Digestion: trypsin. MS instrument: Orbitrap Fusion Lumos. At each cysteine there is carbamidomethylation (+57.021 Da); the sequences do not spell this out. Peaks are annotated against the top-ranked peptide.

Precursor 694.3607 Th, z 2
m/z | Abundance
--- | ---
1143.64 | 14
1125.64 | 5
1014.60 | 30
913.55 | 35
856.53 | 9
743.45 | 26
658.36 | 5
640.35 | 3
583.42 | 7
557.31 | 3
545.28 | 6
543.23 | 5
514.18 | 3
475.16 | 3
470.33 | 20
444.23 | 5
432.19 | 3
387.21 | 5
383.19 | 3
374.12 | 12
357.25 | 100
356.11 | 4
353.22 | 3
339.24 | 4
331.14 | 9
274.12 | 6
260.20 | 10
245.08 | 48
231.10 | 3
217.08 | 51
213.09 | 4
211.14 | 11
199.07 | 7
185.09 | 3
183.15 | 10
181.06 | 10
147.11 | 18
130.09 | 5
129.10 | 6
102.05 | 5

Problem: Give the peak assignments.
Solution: 147.11 y1 +K; 260.20 y2 +L; 357.25 y3 +P; 470.33 y4 +L; 583.42 y5 +L; 743.45 y6 +C; 856.53 y7 +L; 913.55 y8 +G; 1014.60 y9 +T; 1143.64 y10 +E; 245.08 b2 +DE; 374.12 b3 +E; 475.16 b4 +T; 129.10 y1-H2O; 130.09 y1-NH3; 339.24 y3-H2O; 1125.64 y10-H2O; 356.11 b3-H2O; 514.18 b5-H2O; 217.08 a2; 183.15 int LP-CO; 211.14 int LP; 213.09 int ET-H2O; 231.10 int ET; 274.12 int LC; 331.14 int GLC; 387.21 int LCL; 432.19 int TGLC; 444.23 int GLCL; 102.05 imm(E)

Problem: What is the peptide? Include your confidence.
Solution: DEETGLCLLPLK
Match probability: 99%

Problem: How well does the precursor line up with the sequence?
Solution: Since the calculated m/z is 694.3605, the error works out to +0.3 ppm.

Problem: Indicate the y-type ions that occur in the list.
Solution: y1, y2, y3, y4, y5, y6, y7, y8, y9 and y10.

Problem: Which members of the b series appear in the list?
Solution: b2, b3 and b4.

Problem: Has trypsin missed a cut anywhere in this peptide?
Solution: None.